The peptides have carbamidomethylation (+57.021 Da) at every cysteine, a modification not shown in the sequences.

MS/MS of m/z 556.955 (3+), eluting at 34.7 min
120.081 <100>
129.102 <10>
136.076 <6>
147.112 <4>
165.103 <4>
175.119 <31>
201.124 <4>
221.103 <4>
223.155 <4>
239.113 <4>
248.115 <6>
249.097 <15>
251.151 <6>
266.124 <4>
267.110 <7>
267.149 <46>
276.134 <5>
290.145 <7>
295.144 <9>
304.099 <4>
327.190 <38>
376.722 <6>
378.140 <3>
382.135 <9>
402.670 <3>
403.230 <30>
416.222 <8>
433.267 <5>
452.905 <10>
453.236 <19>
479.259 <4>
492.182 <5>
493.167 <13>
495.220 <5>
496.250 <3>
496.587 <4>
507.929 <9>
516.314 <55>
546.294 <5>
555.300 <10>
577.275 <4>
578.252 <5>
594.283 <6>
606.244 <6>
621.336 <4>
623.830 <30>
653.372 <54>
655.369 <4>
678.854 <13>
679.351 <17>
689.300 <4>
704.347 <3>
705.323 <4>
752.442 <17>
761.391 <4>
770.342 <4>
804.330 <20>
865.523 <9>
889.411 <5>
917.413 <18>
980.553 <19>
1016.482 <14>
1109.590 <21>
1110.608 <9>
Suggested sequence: FFQHEDIVHLLDR (prob. 99%)
Formula: C77H113N21O21; Calculated monoisotopic mass: 1667.8420 Da; Intensity explained: 82%; Bonds covered: 12 of 12; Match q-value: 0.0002; Stretches of unproven order: none
Assigned peaks: Imm-F = 120.081 | y4 = 516.314 | y5 = 653.372 | a2 = 267.149 | y5^2 = 327.190 | y1 = 175.119 | y10^2 = 623.830 | y3 = 403.230 | y9 = 1109.590 | b6 = 804.330 | y8 = 980.553 | b7 = 917.413 | y11-NH3^2 = 679.351 | y6 = 752.442 | int HE-H2O = 249.097 | b8 = 1016.482 | y11-H2O^2 = 678.854 | y9^2 = 555.300 | int HED = 382.135 | y12^3 = 507.929 | y7 = 865.523 | b2 = 295.144 | y10^3 = 416.222 | int HE = 267.110 | y2 = 290.145 | int HL = 251.151 | y6^2 = 376.722 | int HEDI = 495.220 | int FQ = 276.134 | y9-H2O^2 = 546.294 | y7^2 = 433.267 | int HL-CO = 223.155 | int HE-CO = 239.113 | y12^2 = 761.391 | b5 = 689.300 | b9^2 = 577.275 | int QH = 266.124 | int HLLD = 479.259 | b6^2 = 402.670

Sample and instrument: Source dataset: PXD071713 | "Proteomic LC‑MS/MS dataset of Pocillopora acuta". Biological source: Pocillopora acuta. Experimental condition: material: whole larvae (pool of 10); time: planula larva. The digest was prepared with trypsin. Note that the data were acquired on Q Exactive HF with HCD fragmentation.